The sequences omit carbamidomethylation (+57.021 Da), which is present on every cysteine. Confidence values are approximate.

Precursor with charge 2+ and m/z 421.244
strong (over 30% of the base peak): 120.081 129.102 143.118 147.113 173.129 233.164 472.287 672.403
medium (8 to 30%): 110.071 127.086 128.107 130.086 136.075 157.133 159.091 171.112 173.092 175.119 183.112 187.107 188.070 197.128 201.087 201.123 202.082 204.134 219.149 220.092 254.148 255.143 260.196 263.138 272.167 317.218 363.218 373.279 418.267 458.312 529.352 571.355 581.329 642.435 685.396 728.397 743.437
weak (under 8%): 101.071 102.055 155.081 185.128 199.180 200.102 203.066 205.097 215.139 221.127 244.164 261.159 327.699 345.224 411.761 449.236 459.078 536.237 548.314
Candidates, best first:
  LFYTLGK 99%
Molecular formula: C42H64N8O10
Explained intensity: 33%
Backbone bonds with an ion: 6 of 6
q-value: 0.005
Residues whose order the peaks leave open: none
Interpreted peaks: 147.113 -> y1+ +K, 204.134 -> y2+ +G, 317.218 -> y3+ +L, 418.267 -> y4+ +T, 581.329 -> y5+ +Y, 728.397 -> y6+ +F, 261.159 -> b2+ +LF, 129.102 -> y1-H2O+, 130.086 -> y1-NH3+, 187.107 -> y2-NH3+, 201.123 -> y4-NH3++, 233.164 -> a2+, 120.081 -> imm F, 136.075 -> imm Y
Likely also present: VATVSLPR (2+, m/z 421.76): 171.112 -> b2+, 175.119 -> y1+, 472.287 -> y4+, 571.355 -> y5+, 672.403 -> y6+, 743.437 -> y7+

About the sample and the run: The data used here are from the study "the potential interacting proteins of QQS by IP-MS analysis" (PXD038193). Species: Arabidopsis thaliana. Sample conditions: material: anthers; time: flower stage 12-15; genotype: QQS overexpression (35S:QQS-GFP); extract: anti-GFP immunoprecipitation. Digested with trypsin. Instrument: LTQ (fragmentation by HCD).